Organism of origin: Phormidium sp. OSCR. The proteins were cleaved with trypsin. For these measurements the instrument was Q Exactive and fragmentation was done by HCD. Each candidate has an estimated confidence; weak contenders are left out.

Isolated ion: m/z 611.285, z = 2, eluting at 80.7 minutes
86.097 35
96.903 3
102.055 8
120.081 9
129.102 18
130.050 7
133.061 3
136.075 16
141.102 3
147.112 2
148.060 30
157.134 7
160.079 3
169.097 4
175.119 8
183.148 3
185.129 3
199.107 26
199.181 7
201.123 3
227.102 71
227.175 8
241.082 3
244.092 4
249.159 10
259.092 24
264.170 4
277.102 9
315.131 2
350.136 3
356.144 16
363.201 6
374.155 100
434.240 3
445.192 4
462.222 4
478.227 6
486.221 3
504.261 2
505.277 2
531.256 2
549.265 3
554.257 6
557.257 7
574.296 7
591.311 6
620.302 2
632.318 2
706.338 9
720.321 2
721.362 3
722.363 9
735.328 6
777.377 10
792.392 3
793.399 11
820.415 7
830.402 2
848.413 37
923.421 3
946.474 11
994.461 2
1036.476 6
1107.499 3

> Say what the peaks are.
148.060: y1, 277.102: y2, 374.155: y3, 445.192: y4, 363.201: b3, 478.227: b4, 591.311: b5, 706.338: b6, 777.377: b7, 848.413: b8, 130.050: y1-H2O, 259.092: y2-H2O, 356.144: y3-H2O, 830.402: b8-H2O, 264.170: a2, 820.415: a8, 141.102: internal AP-CO, 169.097: internal AP, 199.107: internal PE-CO, 227.102: internal PE, 350.136: internal YAD, 86.097: imm. L/I, 102.055: imm. E, 136.075: imm. Y

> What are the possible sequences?
KYADIDAAPEE (confident)

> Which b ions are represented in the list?
b3, b4, b5, b6, b7 and b8.

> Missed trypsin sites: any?
Cleavage was missed after K1, for a total of 1.

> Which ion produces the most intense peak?
At m/z 374.155 the ion is y3, which denotes the last 3 residues (PEE), charge 1+.

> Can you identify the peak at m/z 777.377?
m/z 777.377 is b7: the first 7 residues (KYADIDA), charge 1+.